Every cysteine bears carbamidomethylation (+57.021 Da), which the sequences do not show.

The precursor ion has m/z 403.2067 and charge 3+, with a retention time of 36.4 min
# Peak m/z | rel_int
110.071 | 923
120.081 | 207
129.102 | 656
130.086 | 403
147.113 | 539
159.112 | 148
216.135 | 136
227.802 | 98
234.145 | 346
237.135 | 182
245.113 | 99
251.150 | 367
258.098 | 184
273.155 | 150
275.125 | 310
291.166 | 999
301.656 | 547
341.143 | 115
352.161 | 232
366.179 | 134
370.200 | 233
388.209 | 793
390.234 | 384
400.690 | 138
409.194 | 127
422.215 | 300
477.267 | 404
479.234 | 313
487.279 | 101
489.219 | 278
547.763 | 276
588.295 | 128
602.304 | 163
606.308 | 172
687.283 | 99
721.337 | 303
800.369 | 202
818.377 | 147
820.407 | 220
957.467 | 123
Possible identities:
1. LHHVDESVGSK (prob. 0.99)
Modifications: none
Elemental formula: C51H82N16O18
Monoisotopic mass: 1206.5993 Da
Intensity explained: 88%
Bonds covered: 10 of 10
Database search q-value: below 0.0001
Measured neutral mass: 1206.598 Da
Residues the ladder does not order: none
Annotated peaks:
m/z 110.071: immonium H
m/z 129.102: y1-H2O
m/z 130.086: y1-NH3
m/z 147.113: y1
m/z 216.135: y2-H2O
m/z 234.145: y2
m/z 237.135: internal-HV
m/z 251.150: b2
m/z 273.155: y3-H2O
m/z 275.125: internal-HH
m/z 291.166: y3
m/z 301.656: b5++
m/z 352.161: internal-HVD
m/z 366.179: b6++
m/z 370.200: b3-H2O
m/z 388.209: b3
m/z 390.234: y4
m/z 400.690: b7-H2O++
m/z 477.267: y5
m/z 479.234: y9++
m/z 487.279: b4
m/z 489.219: internal-HHVD
m/z 547.763: y10++
m/z 588.295: y6-H2O
m/z 602.304: b5
m/z 606.308: y6
m/z 721.337: y7
m/z 800.369: b7-H2O
m/z 818.377: b7
m/z 820.407: y8
m/z 957.467: y9

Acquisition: Species of origin: Mus musculus. Enzyme: trypsin. The mass spectrometer used was Orbitrap Exploris 480, with HCD as the fragmentation method.